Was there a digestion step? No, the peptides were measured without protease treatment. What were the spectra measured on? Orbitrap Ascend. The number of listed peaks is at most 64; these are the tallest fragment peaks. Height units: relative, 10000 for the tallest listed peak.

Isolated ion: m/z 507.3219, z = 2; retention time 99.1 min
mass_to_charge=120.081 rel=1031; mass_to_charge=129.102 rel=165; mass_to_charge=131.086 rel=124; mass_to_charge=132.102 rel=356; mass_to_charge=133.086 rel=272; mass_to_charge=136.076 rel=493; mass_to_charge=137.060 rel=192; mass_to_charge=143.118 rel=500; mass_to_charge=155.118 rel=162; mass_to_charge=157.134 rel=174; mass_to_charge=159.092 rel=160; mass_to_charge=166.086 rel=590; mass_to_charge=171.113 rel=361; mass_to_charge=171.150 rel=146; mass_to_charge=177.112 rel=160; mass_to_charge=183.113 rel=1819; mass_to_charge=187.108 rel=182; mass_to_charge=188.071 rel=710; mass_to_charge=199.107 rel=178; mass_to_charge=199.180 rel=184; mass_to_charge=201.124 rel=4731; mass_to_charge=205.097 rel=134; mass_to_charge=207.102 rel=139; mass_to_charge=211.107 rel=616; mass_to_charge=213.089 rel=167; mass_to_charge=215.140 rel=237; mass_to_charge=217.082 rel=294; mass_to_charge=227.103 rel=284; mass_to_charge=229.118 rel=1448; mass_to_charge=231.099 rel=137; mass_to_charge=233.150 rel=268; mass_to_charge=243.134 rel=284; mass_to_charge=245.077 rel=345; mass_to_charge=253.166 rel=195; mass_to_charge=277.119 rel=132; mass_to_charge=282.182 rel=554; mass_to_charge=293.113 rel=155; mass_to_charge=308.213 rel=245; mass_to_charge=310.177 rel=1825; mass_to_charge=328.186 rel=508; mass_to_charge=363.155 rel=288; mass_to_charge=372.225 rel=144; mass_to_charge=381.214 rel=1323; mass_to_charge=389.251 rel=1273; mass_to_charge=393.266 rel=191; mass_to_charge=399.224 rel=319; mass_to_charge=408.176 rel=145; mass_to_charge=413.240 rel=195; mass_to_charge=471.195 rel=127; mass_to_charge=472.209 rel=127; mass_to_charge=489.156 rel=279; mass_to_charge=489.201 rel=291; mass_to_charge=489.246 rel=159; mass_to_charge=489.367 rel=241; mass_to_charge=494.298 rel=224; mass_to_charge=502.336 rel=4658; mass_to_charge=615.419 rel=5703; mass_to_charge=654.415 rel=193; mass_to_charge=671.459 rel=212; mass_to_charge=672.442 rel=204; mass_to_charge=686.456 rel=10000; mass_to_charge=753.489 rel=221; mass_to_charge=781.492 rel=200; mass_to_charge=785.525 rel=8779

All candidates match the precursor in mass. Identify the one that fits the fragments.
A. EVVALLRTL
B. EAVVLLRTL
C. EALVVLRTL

Best fit: A

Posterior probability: 0.99
Ion assignments: {"y1": 132.10, "y2": 233.15, "y3": 389.25, "y4": 502.34, "y5": 615.42, "y5++": 308.21, "y6": 686.46, "y7": 785.53, "y7++": 393.27, "b2": 229.12, "b3": 328.19, "b4": 399.22, "b7": 781.49, "y2-H2O": 215.14, "y3-NH3": 372.23, "b2-H2O": 211.11, "b3-H2O": 310.18, "b4-H2O": 381.21, "b5-H2O": 494.30, "a2": 201.12, "internal VA-CO": 143.12, "internal VA": 171.11}